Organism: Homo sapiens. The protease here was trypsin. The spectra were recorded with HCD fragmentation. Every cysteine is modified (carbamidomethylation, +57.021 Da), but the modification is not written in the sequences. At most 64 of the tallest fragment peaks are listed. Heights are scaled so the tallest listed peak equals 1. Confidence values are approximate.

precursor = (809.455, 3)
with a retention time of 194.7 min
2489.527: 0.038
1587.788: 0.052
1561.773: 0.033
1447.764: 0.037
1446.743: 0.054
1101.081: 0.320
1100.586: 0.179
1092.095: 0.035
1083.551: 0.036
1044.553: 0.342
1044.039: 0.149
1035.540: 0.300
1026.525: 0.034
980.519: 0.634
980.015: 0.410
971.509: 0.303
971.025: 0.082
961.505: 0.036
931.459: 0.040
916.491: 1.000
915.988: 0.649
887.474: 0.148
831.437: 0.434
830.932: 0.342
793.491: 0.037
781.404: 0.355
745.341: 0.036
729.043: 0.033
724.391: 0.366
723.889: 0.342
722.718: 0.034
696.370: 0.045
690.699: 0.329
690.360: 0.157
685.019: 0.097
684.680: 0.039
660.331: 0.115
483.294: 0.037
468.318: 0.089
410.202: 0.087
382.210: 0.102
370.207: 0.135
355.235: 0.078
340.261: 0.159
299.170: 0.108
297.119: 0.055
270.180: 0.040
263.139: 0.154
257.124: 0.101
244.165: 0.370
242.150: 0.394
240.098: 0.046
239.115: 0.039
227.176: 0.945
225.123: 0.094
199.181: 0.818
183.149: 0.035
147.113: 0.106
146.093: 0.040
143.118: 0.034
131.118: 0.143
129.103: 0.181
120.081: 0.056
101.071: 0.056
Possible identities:
#1 LIIQQGLVDGVFLVRDSQSNPK | 98%
Theoretical neutral mass: 2425.3329 Da
Share of listed intensity explained: 81%
Bond coverage: 12 of 21
Species: Homo sapiens
Marked peaks:
101.071: Imm-Q
120.081: Imm-F
129.103: y1-H2O
147.113: y1
199.181: a2
227.176: b2
242.150: internal IQ
244.165: y2
257.124: internal QQ
270.180: internal GLV
299.170: internal QGL
340.261: b3
355.235: internal IIQ
370.207: internal IQQ
468.318: b4
483.294: internal IIQQ
660.331: y6
696.370: y19+++
723.889: y13++
724.391: y13++ isotope
781.404: y14++
830.932: y15++
831.437: y15++ isotope
887.474: y16++
915.988: y17++
916.491: y17++ isotope
931.459: y8
971.025: y18-H2O++
971.509: y18-NH3++
980.015: y18++
980.519: y18++ isotope
1035.540: y19-NH3++
1044.039: y19++
1092.095: b20++
1100.586: y20++
1101.081: y20++ isotope